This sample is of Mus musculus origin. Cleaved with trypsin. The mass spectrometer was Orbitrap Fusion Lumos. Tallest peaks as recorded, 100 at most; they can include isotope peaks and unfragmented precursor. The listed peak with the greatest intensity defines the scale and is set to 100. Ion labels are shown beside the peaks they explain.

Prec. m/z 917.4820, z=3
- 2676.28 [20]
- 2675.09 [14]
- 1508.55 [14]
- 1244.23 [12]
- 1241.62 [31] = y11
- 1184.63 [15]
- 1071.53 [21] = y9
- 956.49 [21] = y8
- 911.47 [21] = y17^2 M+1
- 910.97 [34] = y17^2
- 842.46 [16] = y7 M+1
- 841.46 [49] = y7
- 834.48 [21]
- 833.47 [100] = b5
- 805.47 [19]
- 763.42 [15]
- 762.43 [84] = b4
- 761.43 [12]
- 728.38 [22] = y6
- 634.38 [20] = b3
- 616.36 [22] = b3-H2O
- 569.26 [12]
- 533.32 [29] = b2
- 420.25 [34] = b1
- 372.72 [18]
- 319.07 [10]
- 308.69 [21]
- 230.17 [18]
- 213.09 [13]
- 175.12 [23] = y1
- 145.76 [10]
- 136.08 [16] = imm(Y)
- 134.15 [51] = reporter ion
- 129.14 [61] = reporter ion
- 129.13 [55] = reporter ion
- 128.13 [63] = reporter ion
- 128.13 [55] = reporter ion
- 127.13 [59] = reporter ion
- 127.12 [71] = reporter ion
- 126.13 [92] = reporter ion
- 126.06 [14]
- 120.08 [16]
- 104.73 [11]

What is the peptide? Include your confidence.
[TMTpro]-DLTQAPPPSGLQGLDDIGYIGYR
Probability: 99%

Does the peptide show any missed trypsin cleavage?
There are none.

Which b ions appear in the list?
b1, b2, b3, b4 and b5.

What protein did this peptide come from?
Rho GTPase-activating protein 23 (Arhgap23, Q69ZH9), residues 396 to 418.